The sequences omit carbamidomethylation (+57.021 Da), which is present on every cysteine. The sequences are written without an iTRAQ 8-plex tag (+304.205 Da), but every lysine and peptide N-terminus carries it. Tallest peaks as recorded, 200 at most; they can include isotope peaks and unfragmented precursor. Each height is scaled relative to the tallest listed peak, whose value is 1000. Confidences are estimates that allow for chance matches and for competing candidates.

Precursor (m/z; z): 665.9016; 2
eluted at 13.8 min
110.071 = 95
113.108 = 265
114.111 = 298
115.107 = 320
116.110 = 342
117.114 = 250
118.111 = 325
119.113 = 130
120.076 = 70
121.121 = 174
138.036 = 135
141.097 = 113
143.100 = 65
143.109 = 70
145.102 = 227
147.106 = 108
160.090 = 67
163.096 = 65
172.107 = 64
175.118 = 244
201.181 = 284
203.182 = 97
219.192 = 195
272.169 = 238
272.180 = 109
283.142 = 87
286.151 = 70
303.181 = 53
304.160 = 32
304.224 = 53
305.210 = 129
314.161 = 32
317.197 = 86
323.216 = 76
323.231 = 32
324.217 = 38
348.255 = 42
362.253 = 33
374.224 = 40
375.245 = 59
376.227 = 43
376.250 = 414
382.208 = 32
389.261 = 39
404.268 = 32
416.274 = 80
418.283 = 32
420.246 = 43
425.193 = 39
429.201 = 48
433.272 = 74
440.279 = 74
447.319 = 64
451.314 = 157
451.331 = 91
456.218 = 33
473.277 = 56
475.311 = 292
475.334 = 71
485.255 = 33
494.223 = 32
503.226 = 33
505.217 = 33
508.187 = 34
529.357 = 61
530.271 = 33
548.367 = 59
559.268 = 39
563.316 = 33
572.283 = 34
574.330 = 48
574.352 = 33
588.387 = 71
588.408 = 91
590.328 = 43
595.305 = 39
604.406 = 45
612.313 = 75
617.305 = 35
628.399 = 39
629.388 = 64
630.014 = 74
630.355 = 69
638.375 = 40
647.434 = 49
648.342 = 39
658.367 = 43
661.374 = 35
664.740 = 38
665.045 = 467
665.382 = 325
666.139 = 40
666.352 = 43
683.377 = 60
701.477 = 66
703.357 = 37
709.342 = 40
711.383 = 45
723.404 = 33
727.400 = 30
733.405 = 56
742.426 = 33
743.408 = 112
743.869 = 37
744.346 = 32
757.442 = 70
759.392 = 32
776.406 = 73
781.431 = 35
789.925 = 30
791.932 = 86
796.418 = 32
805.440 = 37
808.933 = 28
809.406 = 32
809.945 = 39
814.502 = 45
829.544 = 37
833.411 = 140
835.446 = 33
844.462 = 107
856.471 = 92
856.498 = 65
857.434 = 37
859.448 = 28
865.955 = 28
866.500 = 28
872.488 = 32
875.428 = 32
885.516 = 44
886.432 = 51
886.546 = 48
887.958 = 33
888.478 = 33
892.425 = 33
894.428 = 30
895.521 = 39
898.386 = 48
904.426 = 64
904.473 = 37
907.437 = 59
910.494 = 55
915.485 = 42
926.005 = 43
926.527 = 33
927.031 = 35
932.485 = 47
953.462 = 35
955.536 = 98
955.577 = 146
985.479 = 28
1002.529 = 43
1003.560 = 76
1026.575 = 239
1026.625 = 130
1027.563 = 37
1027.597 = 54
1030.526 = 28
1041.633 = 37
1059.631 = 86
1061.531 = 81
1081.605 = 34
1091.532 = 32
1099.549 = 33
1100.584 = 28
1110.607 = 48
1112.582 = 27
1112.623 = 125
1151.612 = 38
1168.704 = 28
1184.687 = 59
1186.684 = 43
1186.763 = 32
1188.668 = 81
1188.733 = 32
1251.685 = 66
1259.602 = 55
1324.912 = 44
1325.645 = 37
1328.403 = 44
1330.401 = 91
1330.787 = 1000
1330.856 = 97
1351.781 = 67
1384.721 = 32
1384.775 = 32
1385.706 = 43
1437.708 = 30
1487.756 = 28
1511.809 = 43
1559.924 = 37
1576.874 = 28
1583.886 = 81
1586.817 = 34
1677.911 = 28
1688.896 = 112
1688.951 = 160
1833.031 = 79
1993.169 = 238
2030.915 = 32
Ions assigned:
113.108,reporter ion
114.111,reporter ion
115.107,reporter ion
116.110,reporter ion
117.114,reporter ion
118.111,reporter ion
119.113,reporter ion
121.121,reporter ion
175.118,y(1)
272.169,y(2)
305.210,whole tag
348.255,a(1)
376.250,b(1)
447.319,a(2)
475.311,b(2)
588.408,b(3)
612.313,y(5)-H2O
701.477,b(4)
743.408,y(6)
829.544,b(5)
856.498,y(7)
955.536,y(8)
1041.633,b(7)-H2O
1059.631,b(7)
1330.787,precursor
Candidate: AVLIQTEPR (98%)
Modified residues: only the fixed ones
Molecular formula: C52[13C]7H103N16[15N]O17
Precursor error: -2.7 ppm
Backbone bonds with an ion: 7 of 8
Protein: 2-hydroxyacyl-CoA lyase (Ahy_A05g023571, A0A445D4C8)
Residues: 411-419
Precursor neutral mass: 1329.789 Da
Order taken from the database: T6-E7

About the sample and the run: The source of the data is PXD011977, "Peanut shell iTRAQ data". Origin (species): Arachis hypogaea. Digested with trypsin. Mass spectrometer used: TripleTOF 5600.